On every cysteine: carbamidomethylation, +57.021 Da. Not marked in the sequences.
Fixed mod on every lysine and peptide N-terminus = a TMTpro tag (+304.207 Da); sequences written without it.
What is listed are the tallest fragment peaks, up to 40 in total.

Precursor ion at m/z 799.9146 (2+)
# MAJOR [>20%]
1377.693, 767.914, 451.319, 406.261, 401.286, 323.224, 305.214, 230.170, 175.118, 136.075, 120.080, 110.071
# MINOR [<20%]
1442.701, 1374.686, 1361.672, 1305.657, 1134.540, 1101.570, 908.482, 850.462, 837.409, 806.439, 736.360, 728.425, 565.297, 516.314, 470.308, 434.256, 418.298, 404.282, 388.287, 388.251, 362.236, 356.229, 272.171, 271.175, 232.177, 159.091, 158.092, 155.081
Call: EMGNTVM(ox)DIIR, very high, 99%
Formula: C60[13C]7H116N16[15N]2O22S2
Monoisotopic mass: 1597.8129 Da
Cleavages seen: 7 of 10
Organism: Mus musculus
Measured neutral mass: 1597.815 Da
Marked peaks:
- 158.092: y1-NH3
- 175.118: y1
- 271.175: y2-NH3
- 305.214: tag ion
- 401.286: y3
- 406.261: a1
- 434.256: b1
- 516.314: y4
- 565.297: b2
- 736.360: b4
- 767.914: parent-CH4SO^2+
- 837.409: b5
- 1101.570: y10-CH4SO
- 1134.540: b8-CH4SO

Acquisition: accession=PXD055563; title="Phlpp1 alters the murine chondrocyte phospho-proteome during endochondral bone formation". The sample material stems from Mus musculus. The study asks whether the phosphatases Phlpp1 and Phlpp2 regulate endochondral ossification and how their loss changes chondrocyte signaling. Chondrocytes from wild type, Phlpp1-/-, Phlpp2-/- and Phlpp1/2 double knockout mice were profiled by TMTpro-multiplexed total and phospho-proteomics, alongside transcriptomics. Enzyme used for proteolysis: trypsin. Acquisition was done on Orbitrap Fusion Lumos.